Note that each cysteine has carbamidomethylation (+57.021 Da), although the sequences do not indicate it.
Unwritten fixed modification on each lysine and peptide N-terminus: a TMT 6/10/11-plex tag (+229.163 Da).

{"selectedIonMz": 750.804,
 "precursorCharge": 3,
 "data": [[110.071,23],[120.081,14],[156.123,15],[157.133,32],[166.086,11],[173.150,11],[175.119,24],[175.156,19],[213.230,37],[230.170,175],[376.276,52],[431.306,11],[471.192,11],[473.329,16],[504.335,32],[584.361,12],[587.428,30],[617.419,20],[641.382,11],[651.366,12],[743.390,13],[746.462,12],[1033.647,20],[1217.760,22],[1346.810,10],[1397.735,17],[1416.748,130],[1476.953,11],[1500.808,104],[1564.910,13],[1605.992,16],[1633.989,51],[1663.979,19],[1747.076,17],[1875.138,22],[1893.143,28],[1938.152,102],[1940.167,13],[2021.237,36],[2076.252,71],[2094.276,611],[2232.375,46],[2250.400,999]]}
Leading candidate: KVFAENKEIQK [0.90]
Modified residues: only the fixed ones; Chemical formula: C92[13C]16H180N20[15N]4O26; Theoretical neutral mass: 2249.3919 Da; Share of listed intensity explained: 52%; Bond coverage: 8 of 10; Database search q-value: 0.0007; Neutral mass: 2249.390 Da
Marked peaks: 120.081: F immonium | 230.170: whole tag | 376.276: y1 | 504.335: y2 | 587.428: b1 | 617.419: y3 | 746.462: y4 | 1033.647: b5 | 1217.760: y6 | 1346.810: y7 | 1564.910: y9 | 1605.992: a8 | 1633.989: b8 | 1663.979: y10 | 1747.076: b9 | 1875.138: b10 | 2250.400: p

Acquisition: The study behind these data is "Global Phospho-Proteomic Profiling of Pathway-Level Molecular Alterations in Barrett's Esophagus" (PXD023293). Taxonomy: Homo sapiens. Conditions of this sample: material: esophageal biopsy; multiplexed: Barrett's esophagus, paired adjacent normal and non-Barrett's control biopsies. Enzymatic digestion was performed using trypsin. The mass spectrometer used for acquisition was Q Exactive HF-X. Processing: isotope clusters collapsed and converted to charge 1; other peaks left as measured.